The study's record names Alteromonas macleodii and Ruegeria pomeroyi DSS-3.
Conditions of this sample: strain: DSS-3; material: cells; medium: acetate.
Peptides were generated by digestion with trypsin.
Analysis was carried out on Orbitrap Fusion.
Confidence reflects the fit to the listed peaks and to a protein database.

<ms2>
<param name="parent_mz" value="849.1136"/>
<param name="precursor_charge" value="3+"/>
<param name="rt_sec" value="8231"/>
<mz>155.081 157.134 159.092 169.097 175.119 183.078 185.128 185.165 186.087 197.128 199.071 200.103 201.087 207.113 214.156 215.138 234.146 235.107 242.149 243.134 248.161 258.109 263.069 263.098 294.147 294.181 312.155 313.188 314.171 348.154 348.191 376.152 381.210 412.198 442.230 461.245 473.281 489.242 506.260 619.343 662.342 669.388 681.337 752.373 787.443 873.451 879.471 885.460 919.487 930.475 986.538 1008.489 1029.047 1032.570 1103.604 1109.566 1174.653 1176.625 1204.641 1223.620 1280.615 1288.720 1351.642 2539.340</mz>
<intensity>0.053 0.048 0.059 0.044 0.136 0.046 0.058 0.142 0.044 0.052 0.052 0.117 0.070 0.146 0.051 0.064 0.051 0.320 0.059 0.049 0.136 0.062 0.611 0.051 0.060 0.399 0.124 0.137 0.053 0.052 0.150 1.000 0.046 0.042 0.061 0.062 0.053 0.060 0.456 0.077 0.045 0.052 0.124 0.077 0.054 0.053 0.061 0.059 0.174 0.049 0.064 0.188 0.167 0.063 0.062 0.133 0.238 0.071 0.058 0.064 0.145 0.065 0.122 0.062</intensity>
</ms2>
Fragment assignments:
mz,ion
294.181,y2+ +FK
506.260,y4+ +PD
619.343,y5+ +I
919.487,y8+ +GKD
1032.570,y9+ +L
1103.604,y10+ +A
1174.653,y11+ +A
1029.047,y19++
263.069,b2+ +M[Oxidation]D
376.152,b3+ +L
489.242,b4+ +I
199.071,b2-CH4SO+
312.155,b3-CH4SO+
348.154,a3+
461.245,a4+
157.134,IA-CO internal
183.078,EA-H2O internal
185.128,IA internal
200.103,AQ internal
201.087,EA internal
214.156,QL-CO internal
215.138,LE-CO internal
242.149,QL internal
243.134,LE internal
258.109,EQ internal
313.188,IAQ internal
314.171,LEA internal
442.230,AQLE internal
Sequence: M[Oxidation]DLIAQLEAEQIAALGKDIPDFK
Confidence in the match: very strong
Runners-up: none
Precursor mass error: +1.7 ppm
Intensity explained: 59%
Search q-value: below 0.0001
From protein: Large ribosomal subunit protein bL19 (rplS, Q5LNE8)
Location: 1-23
Protein's organism: Ruegeria pomeroyi
Observed mass: 2544.319 Da